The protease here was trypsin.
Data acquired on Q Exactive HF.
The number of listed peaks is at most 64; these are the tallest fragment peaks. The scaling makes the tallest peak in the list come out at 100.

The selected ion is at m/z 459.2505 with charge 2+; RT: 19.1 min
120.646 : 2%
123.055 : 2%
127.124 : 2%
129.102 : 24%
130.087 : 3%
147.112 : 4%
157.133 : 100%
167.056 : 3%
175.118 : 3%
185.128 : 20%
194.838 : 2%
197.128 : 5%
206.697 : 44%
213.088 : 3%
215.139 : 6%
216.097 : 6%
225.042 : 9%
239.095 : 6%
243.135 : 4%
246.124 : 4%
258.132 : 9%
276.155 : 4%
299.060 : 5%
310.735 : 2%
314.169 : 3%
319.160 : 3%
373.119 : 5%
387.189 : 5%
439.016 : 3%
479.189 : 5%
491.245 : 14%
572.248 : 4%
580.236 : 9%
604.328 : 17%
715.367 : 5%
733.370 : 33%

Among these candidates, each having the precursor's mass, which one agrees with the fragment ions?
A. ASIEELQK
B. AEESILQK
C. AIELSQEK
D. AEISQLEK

Option: C; peptide: AIELSQEK.

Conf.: 99%
Explained peaks: y1-H2O 129.102, y1-NH3 130.087, y1 147.112, a2 157.133, b2 185.128, int(IE-CO) 215.139, int(SQ) 216.097, int(IE) 243.135, y4 2+ 246.124, y2 276.155, b3 314.169, y3-NH3 387.189, y4 491.245, y5 604.328, y6 733.370